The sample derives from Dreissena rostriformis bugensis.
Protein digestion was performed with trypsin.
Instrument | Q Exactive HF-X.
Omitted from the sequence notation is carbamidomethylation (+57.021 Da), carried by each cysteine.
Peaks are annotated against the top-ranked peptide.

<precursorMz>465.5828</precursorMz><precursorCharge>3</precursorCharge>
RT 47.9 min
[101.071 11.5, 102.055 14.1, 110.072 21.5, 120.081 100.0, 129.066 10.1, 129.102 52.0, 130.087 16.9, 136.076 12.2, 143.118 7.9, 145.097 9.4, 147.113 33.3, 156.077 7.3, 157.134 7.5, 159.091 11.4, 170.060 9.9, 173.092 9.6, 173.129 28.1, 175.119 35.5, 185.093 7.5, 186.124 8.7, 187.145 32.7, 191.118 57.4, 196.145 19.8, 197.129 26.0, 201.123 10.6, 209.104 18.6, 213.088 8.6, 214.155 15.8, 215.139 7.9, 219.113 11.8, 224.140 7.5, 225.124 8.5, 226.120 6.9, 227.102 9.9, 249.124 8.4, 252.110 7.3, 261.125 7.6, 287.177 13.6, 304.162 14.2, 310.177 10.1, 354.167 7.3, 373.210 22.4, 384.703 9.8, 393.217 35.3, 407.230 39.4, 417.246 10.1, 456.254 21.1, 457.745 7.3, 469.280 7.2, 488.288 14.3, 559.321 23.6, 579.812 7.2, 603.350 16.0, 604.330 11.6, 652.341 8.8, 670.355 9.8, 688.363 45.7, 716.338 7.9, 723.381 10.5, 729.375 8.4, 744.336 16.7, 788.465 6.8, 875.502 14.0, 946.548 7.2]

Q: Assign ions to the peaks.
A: y1 +K 147.113, y2 +Y 310.177, y3 +P 407.230, y5 +PV 603.350, y7 +GK 788.465, y8 +S 875.502, y9 +A 946.548, b2 +AF 219.113, y1-H2O 129.102, y1-NH3 130.087, y4-H2O 488.288, y11-H2O^2 579.812, a2 191.118, imm(E) 102.055, imm(F) 120.081, imm(Y) 136.076

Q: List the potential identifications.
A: AFETASGKPVPYK
Assignment confidence: 99%
Also possible: none close

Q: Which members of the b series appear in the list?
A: b2.

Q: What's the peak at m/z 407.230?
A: What appears at m/z 407.230 is y3, namely the last 3 residues (PYK), charge 1+.